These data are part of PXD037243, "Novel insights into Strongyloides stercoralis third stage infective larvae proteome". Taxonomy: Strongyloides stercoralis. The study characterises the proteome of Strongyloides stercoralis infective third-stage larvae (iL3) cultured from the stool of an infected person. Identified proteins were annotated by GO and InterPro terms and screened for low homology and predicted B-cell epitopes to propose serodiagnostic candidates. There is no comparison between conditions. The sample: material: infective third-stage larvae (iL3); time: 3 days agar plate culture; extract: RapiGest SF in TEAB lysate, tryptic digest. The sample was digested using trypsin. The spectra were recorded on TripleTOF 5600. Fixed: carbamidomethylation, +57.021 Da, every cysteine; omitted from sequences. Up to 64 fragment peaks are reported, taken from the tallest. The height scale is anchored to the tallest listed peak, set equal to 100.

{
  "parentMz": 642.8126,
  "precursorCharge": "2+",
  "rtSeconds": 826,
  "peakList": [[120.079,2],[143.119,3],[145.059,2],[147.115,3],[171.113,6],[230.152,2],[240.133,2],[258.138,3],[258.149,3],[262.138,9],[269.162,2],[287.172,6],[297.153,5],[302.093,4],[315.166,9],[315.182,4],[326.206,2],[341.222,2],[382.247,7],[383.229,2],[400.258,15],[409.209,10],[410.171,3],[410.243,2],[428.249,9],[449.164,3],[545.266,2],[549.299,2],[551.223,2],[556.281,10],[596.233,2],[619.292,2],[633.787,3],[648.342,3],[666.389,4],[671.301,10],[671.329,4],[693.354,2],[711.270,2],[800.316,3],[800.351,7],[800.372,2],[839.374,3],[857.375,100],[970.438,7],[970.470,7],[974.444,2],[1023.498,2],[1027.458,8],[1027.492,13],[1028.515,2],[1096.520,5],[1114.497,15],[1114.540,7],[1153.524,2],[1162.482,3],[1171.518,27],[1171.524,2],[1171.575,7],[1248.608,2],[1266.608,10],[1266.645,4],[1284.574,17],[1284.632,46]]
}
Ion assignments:
  857.375 y7
  400.258 a5
  1114.497 y10
  409.209 y3
  556.281 y4
  671.301 y5
  315.166 b4
  262.138 y2
  428.249 b5
  1027.458 y9
  970.438 y8
  800.351 y6
  171.113 b2
  287.172 a4
  297.153 b4-H2O
  839.374 y7-H2O
  258.149 b3
  449.164 int(GEDF)
  410.171 int(DFF)
  147.115 y1
  143.119 a2
  240.133 b3-H2O
  120.079 imm F
  230.152 a3
  410.243 b5-H2O
  1171.524 y11
  1153.524 y11-H2O
  1023.498 b10
  145.059 int(GS)
Peptide candidates:
1) LGSGIGEDFFDK, 0.99
Mods: none | Molecular formula: C58H85N13O20 | Theoretical neutral mass: 1283.6034 Da | Error: +5.7 ppm | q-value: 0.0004 | Protein match: Ferritin (A0A0K0E9B9) | Position in protein: 164-175 | Species: Strongyloides stercoralis | Neutral mass: 1283.611 Da | Order not shown by the fragments: none